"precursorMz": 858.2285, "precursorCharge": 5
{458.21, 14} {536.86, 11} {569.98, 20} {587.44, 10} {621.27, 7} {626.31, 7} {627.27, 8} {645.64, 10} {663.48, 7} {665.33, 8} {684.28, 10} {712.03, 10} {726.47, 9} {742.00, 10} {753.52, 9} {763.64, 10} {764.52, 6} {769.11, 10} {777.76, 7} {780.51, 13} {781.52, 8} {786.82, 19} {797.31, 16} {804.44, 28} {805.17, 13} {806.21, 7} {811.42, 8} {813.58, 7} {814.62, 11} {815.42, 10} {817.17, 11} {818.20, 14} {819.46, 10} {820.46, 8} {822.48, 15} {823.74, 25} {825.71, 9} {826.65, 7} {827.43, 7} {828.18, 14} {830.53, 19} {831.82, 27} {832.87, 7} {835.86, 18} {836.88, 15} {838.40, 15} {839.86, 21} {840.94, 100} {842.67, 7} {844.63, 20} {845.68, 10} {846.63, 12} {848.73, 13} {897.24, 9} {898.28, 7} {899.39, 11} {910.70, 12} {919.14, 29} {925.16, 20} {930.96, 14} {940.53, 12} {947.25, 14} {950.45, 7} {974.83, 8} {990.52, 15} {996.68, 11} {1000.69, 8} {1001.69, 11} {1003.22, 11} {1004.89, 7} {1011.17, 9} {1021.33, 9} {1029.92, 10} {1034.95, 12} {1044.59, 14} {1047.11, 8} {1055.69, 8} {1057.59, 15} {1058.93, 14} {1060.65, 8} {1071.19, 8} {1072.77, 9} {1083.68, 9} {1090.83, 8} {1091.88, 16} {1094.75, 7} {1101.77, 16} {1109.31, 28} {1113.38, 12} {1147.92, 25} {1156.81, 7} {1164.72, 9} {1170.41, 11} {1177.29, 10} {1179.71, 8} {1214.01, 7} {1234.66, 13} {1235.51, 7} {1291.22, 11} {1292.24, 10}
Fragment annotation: y(5) (587.44); y(6) (684.28); b(13)++ (712.03); b(14)++ (769.11); b(17)++ (910.70); b(19)++ (996.68); y(19)++ (1055.69); y(20)++ (1113.38); y(22)++ (1177.29); y(24)++ (1291.22)
Call: [Carbamidomethyl]-KPRPTRAEGSDVANAVLDGADC[Carbamidomethyl]IMLSGETAKGDYPLEAVR - 30% / K[Carbamidomethyl]PRPTRAEGSDVANAVLDGADC[Carbamidomethyl]IMLSGETAKGDYPLEAVR - 15% / KPRPTRAEGSD[Carbamidomethyl]VANAVLDGADC[Carbamidomethyl]IMLSGETAKGDYPLEAVR - 10% / KPRPTRAE[Carbamidomethyl]GSDVANAVLDGADC[Carbamidomethyl]IMLSGETAKGDYPLEAVR - 10%
The doubt is over which residue is modified.

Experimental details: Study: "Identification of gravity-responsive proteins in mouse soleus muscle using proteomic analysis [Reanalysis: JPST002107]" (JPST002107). The sample derives from Mus musculus. Conditions of this sample: strain: C57BL/6J; material: soleus muscle; treatment: hypergravity. The proteins had been digested by trypsin. MS/MS acquired on LTQ Orbitrap Elite. Low-resolution MS/MS; allow 0.5 m/z on fragment masses.